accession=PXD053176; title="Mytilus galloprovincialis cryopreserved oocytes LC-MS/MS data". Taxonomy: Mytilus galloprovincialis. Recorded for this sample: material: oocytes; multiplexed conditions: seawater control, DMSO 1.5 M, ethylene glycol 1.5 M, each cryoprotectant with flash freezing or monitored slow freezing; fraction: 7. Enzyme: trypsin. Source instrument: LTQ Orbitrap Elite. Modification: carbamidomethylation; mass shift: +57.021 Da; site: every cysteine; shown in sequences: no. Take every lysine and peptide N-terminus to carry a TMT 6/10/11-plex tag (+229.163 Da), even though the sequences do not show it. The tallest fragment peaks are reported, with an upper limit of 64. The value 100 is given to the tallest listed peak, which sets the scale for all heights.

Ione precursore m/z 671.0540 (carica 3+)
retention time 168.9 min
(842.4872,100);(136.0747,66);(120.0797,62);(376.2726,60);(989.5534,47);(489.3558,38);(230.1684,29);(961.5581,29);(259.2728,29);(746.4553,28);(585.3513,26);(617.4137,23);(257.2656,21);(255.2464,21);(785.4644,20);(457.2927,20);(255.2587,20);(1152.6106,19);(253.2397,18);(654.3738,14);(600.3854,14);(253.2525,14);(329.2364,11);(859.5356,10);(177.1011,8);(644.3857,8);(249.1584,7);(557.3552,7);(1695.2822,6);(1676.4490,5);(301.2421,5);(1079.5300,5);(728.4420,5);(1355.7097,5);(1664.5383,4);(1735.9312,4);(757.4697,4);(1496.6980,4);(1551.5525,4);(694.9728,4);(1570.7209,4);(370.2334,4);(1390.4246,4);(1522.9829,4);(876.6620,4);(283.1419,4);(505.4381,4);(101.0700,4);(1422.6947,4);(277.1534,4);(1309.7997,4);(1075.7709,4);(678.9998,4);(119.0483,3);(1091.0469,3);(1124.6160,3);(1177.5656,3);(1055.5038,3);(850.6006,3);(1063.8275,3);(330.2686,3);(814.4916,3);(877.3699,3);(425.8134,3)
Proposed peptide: VQQSLGFYLEQLK [99%]
Theoretical neutral mass: 2010.1556 Da
Intensity explained: 72%
Cleavages seen: 11 of 12
Precursor neutral mass: 2010.140 Da
Fragment ions: 842.49 b6; 136.07 imm. Y; 120.08 imm. F; 376.27 y1; 989.55 b7; 489.36 y2; 230.17 cleaved tag; 961.56 a7; 746.46 y4; 585.35 b3; 617.41 y3; 785.46 b5; 457.29 b2; 1152.61 b8; 654.37 b4-H2O; 600.39 y3-NH3; 329.24 b1; 859.54 y5; 249.16 internal-YL-CO; 557.36 a3; 301.24 a1; 728.44 y4-H2O; 757.47 a5; 101.07 imm. Q; 277.15 internal-YL; 1124.62 a8; 814.49 a6